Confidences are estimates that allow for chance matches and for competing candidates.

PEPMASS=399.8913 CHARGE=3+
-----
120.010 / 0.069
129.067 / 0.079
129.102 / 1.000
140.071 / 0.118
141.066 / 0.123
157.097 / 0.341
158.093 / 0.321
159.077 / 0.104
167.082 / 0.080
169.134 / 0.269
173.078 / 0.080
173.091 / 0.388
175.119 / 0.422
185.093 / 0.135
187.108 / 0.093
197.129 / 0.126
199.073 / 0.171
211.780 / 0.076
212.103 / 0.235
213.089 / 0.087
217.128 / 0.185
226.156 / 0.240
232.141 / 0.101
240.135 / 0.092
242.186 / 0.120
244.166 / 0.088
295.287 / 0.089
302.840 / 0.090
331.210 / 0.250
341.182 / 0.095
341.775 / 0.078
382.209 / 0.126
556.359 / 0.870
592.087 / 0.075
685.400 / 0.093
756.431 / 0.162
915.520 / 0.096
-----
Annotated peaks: 556.359: y5, 175.119: y1, 173.091: internal TA, 157.097: a2, 158.093: y1-NH3, 169.134: internal PV-CO, 331.210: y3, 226.156: internal PK, 756.431: y7, 185.093: b2, 197.129: internal PV, 141.066: internal GT-H2O, 159.077: internal GT, 232.141: y2, 341.182: b4, 685.400: y6, 167.082: b2-H2O
Candidate: SPVGTAEPKVGR
Match confidence: very high, 99%
Other contenders: none close
PTMs: none
Chemical formula: C51H88N16O17
Calculated mass: 1196.6513 Da
Mass error: +0.6 ppm
Matched intensity: 57%
Cleavages seen: 8 of 11
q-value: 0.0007
Source protein: Peptidyl-prolyl cis-trans isomerase (ALT_4497, A0AAN4TAQ7)
Precursor neutral mass: 1196.652 Da
Peptide ends: one end was not made by the enzyme
Residues the ladder does not order: S1-P2, V3-G4, P8-K9

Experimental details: Sample conditions: material: conidial surface peptides (trypsin shaving); medium: potato dextrose agar. Proteolysis: trypsin. Measurements were performed with Q Exactive HF as the instrument.